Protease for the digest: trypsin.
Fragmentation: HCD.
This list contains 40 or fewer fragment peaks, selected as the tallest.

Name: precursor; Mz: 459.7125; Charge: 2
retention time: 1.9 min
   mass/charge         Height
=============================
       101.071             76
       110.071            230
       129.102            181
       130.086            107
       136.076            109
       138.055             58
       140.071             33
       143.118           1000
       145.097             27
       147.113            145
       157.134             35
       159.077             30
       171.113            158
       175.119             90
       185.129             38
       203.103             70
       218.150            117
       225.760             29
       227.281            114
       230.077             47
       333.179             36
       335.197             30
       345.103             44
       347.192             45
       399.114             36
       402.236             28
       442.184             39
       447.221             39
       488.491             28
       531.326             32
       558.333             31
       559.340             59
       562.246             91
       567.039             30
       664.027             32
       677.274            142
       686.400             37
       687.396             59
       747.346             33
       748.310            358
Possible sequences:
  GIADDNDAK | 0.99
Molecular formula: C36H59N11O17; Theoretical neutral mass: 917.4090 Da; Error: +1.5 ppm; Backbone bonds with an ion: 7 of 8; Specificity: one end was not made by the enzyme
Peak identities: y1 = 147.113; y2 = 218.150; y3 = 333.179; y4 = 447.221; y5 = 562.246; y6 = 677.274; y7 = 748.310; b2 = 171.113; y1-18 = 129.102; y1-17 = 130.086; a2 = 143.118; internal IA-28 = 157.134; internal IA = 185.129; internal DN = 230.077; internal DDN = 345.103